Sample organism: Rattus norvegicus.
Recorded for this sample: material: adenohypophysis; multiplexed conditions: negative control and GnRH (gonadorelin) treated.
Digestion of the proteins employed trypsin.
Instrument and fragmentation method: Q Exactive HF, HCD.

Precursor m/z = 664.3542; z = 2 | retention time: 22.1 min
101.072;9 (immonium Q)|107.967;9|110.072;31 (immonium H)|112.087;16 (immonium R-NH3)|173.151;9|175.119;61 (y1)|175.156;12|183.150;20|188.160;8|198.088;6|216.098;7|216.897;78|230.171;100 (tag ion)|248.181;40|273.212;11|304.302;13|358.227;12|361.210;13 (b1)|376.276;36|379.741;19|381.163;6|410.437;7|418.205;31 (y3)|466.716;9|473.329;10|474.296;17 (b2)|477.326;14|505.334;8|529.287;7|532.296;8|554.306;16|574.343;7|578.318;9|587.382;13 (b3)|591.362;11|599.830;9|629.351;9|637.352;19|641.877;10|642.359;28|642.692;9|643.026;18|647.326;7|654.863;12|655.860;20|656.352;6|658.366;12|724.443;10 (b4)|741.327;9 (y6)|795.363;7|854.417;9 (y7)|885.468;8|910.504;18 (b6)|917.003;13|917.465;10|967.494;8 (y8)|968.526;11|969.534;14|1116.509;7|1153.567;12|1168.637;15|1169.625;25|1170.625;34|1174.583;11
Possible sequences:
1) [TMT6plex]-MLIHADQDR - 99%
Modified residues: a TMT 6/10/11-plex tag on the N-terminus | Calculated monoisotopic mass: 1326.6917 Da | Bonds covered: 6 of 8 | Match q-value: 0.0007 | Species: Rattus norvegicus | Observed mass: 1326.694 Da | Order not shown by the fragments: A5-D6, Q7-D8